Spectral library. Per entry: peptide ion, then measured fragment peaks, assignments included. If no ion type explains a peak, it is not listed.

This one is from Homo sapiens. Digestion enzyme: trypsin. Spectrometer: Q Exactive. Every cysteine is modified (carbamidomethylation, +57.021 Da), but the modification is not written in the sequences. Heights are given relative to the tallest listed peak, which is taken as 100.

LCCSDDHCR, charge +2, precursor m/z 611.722
110.072 66.2 immonium H
246.126 17.6 a(2)
274.123 31.3 b(2)
335.149 14.2 y(2)
472.209 48.0 y(3)
475.170 19.1 y(7)++
546.672 29.9 y(8)-NH3++
555.181 68.5 y(8)++
587.234 17.7 y(4)
789.298 59.8 y(6)
932.292 14.0 y(7)-NH3
949.324 100.0 y(7)
1109.344 16.8 y(8)
Posterior probability: 99%